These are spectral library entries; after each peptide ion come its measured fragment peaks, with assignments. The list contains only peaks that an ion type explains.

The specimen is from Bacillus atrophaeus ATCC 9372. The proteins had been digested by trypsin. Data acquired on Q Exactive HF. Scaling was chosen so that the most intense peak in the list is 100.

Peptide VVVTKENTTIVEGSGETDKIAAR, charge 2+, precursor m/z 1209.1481
1) 175.119  22 [y1+]
2) 199.144  28 [b2+]
3) 230.149  29 [internal TK]
4) 246.155  15 [y2+]
5) 298.212  12 [b3+]
6) 317.194  20 [y3+]
7) 399.258  15 [b4+]
8) 527.353  12 [b5+]
9) 558.370  48 [y5+]
10) 656.396  43 [b6+]
11) 770.432  15 [b7+]
12) 774.445  23 [y7+]
13) 871.483  16 [b8+]
14) 960.509  14 [y9+]
15) 1047.538  9 [y10+]
16) 1060.538  20 [y20++]
17) 1061.041  34 [y20++ 13C]
18) 1085.614  17 [b10+]
19) 1104.562  62 [y11+]
20) 1110.072  27 [y21++]
21) 1200.638  99 [prec-NH3++]
22) 1233.612  54 [y12+]
23) 1313.723  13 [b12+]
24) 1332.674  100 [y13+]
25) 1445.759  28 [y14+]
26) 1546.813  48 [y15+]
27) 1647.842  23 [y16+]
28) 1761.870  36 [y17+]
29) 1859.902  12 [b18+]
Match confidence: high, 99%

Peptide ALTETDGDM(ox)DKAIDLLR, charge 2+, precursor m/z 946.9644
1) 157.133  19 [a2+]
2) 175.119  19 [y1+]
3) 185.128  12 [b2+]
4) 231.097  11 [internal TE]
5) 268.164  10 [b3-H2O+]
6) 401.286  31 [y3+]
7) 516.312  11 [y4+]
8) 700.436  20 [y6+]
9) 707.860  12 [y13-CH4SO++]
10) 739.865  15 [y13++]
11) 822.904  24 [y15-CH4SO++]
12) 854.905  28 [y15++]
13) 914.969  100 [prec-CH4SO++]
14) 937.952  19 [prec-H2O++]
Match confidence: high, 99%

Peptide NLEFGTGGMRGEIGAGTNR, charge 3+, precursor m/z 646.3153
1) 175.119  9 [y1+]
2) 200.139  69 [a2+]
3) 211.107  12 [b2-NH3+]
4) 228.134  36 [b2+]
5) 340.150  4 [b3-NH3+]
6) 357.176  20 [b3+]
7) 447.227  4 [y4+]
8) 575.287  8 [y6+]
9) 638.318  16 [y13++]
10) 688.373  5 [y7+]
11) 688.838  11 [y14++]
12) 717.346  45 [y15++]
13) 781.870  5 [y16-H2O++]
14) 790.882  91 [y16++]
15) 855.403  100 [y17++]
Match confidence: high, 99%

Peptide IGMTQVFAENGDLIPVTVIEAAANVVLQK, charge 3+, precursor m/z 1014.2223
1) 257.161  24 [y2-H2O+]
2) 258.147  19 [y2-NH3+]
3) 275.169  24 [y2+]
4) 298.175  47 [internal PVT]
5) 388.254  69 [y3+]
6) 487.319  37 [y4+]
7) 630.329  26 [b6+]
8) 700.426  36 [y6+]
9) 771.464  64 [y7+]
10) 777.401  28 [b7+]
11) 842.502  78 [y8+]
12) 913.537  72 [y9+]
13) 1042.583  89 [y10+]
14) 1138.627  25 [y11-NH3+]
15) 1155.673  89 [y11+]
16) 1263.554  40 [b12+]
17) 1355.777  35 [y13+]
18) 1359.631  32 [b13-NH3+]
19) 1376.638  59 [b13+]
20) 1489.707  100 [b14+]
21) 1551.887  74 [y15+]
Match confidence: high, 99%